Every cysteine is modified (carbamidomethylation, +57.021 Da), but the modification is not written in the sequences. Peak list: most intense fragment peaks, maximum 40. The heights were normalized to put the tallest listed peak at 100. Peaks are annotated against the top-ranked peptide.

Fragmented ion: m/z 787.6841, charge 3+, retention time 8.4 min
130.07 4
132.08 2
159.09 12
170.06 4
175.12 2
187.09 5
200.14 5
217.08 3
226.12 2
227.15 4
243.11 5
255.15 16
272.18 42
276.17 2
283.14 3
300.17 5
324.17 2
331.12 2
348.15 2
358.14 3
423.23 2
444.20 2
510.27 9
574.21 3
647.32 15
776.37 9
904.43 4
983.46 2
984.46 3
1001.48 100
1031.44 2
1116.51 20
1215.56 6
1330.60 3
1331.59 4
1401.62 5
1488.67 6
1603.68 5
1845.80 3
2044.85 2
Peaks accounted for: y1 +R = 175.12, y2 +T = 276.17, y3 +F = 423.23, y4 +S = 510.27, y5 +H = 647.32, y5^2 = 324.17, y6 +E = 776.37, y7 +Q = 904.43, y8 +P = 1001.48, y9 +D = 1116.51, y10 +V = 1215.56, y11 +D = 1330.60, y13 +SA = 1488.67, y14 +D = 1603.68, y16 +NQ = 1845.80, b2 +WI = 300.17, b9 = 1031.44, y7-NH3^2 = 444.20, y8-H2O = 983.46, y8-NH3 = 984.46, y18-NH3 = 2044.85, a2 = 272.18, internal SE = 217.08, internal PQ = 226.12, internal NQ = 243.11, internal SEN = 331.12, internal NQD = 358.14, imm W = 159.09
Proposed peptide: WISENQDSADVDPQEHSFTR
Probability correct: 0.99
PTMs: none | Monoisotopic mass: 2360.0305 Da | Error: -0.0 ppm | Cleavages seen: 15 of 19 | Precursor neutral mass: 2360.030 Da | Order taken from the database: W1-I2, S3-E4, N5-Q6, S8-A9

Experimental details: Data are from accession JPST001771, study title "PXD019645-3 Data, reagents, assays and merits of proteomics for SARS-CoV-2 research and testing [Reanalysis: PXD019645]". Experimental condition: material: cells. Digest: trypsin. The peptides were measured on Orbitrap Fusion Lumos.